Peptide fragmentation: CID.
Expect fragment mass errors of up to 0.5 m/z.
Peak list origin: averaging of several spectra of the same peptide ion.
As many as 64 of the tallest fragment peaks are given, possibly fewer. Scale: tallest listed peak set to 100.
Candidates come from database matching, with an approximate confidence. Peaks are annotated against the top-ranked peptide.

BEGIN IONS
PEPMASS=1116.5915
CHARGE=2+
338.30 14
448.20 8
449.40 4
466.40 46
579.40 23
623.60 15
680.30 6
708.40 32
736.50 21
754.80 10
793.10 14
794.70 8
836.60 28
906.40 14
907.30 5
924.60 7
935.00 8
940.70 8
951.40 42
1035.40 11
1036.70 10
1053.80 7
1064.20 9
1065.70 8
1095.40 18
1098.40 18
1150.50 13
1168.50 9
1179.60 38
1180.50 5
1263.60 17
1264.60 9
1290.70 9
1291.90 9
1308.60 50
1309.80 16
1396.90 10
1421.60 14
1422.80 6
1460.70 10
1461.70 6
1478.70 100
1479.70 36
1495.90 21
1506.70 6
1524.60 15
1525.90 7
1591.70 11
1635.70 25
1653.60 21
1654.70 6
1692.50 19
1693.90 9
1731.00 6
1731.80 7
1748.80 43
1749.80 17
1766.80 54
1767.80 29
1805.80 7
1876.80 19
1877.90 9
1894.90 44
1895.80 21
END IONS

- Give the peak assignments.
  466.40 y3 +QYR, 579.40 y4 +I, 708.40 y5 +E, 836.60 y6 +Q, 951.40 y7 +D, 1179.60 y9 +DL, 1308.60 y10 +E, 1421.60 y11 +I, 1478.70 y12 +G, 1591.70 y13 +I, 1805.80 y15 +IT, 924.60 b9, 1053.80 b10 +E, 1168.50 b11 +D, 1396.90 b13 +LD, 1524.60 b14 +Q, 1653.60 b15 +E, 1766.80 b16 +I, 1894.90 b17 +Q, 448.20 y3-H2O, 1290.70 y10-H2O, 1460.70 y12-H2O, 736.50 b7-H2O, 906.40 b9-H2O, 1035.40 b10-H2O, 1150.50 b11-H2O, 1263.60 b12-H2O, 1506.70 b14-H2O, 1635.70 b15-H2O, 1748.80 b16-H2O, 338.30 y2 or b3-H2O, 1876.80 y16 or b17-H2O, 907.30 b9-H2O iso1, 1180.50 y9 iso1, 1264.60 b12-H2O iso1, 1479.70 y12 iso1, 1654.70 b15 iso1, 1749.80 b16-H2O iso1, 1767.80 b16 iso1, 1895.80 b17 iso1

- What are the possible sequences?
  ILEAITIGIEDLDQEIQYR
Assignment confidence: very high, 99%
Also possible: n/a